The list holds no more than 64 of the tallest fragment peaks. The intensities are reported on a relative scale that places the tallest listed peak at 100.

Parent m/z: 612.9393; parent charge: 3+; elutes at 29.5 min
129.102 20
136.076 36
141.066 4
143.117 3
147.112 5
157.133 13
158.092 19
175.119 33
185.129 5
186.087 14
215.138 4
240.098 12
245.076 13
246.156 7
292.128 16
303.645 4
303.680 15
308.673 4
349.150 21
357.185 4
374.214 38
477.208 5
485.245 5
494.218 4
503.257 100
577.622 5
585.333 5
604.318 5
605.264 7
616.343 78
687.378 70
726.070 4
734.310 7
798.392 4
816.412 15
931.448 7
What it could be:
1) NAYQQEGDDEALEQAR - 99%
PTMs: none | Elemental formula: C74H113N23O32 | Monoisotopic mass: 1835.7922 Da | Cleavages seen: 13 of 15 | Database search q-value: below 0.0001 | Measured neutral mass: 1835.796 Da
Interpreted peaks: {"175.119": "y1", "246.156": "y2", "374.214": "y3", "503.257": "y4", "616.343": "y5", "308.673": "y5^2+", "687.378": "y6", "816.412": "y7", "931.448": "y8", "186.087": "b2", "349.150": "b3", "477.208": "b4", "605.264": "b5", "734.310": "b6", "357.185": "y3-17", "485.245": "y4-18", "158.092": "a2", "157.133": "internal AL-28", "185.129": "internal AL", "245.076": "internal DE", "292.128": "internal YQ", "136.076": "immonium Y"}

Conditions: The biological source of the sample is Burkholderia sp. H5.7(2011). The sample: strain: SRS-46; genome: SAMN08567954; material: cells; treatment: uranyl nitrate; dose: 1000 µM uranium; time: 1 day; medium: 4 M medium with 0.04% yeast extract. Peptides were produced with trypsin as the protease. What were the spectra measured on? Q Exactive.